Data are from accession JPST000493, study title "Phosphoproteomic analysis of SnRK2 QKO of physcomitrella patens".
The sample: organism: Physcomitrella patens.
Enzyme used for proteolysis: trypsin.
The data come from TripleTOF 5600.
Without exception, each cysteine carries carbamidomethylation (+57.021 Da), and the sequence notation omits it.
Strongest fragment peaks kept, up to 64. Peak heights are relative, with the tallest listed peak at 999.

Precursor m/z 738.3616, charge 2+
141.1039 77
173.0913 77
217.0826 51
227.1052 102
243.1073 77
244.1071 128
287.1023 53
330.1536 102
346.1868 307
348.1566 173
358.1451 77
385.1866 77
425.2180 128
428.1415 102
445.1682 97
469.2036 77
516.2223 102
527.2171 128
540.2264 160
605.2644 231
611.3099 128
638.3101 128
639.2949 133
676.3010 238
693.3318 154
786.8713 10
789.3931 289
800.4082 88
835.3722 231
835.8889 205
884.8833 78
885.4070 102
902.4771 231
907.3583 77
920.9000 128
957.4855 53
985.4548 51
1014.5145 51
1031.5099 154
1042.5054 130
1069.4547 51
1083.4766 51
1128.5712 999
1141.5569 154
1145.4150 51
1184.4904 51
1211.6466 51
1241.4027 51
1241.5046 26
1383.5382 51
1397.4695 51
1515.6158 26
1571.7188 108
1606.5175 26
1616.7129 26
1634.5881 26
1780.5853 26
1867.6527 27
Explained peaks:
227.1052 → internal PE
287.1023 → internal DGN
330.1536 → b3-H2O
346.1868 → y3
348.1566 → b3
605.2644 → y6
638.3101 → y12^2
676.3010 → y7
789.3931 → y8
800.4082 → b7
902.4771 → y9
1031.5099 → y10
1128.5712 → y11
Leading candidate: VTM[Oxidation]PELLASGDGNR - 99%
Formula: C60H102N18O23S
Calculated mass: 1474.7086 Da
Intensity explained: 45%
Observed mass: 1474.709 Da
Order taken from the database: V1-T2, S9-D11, G12-R14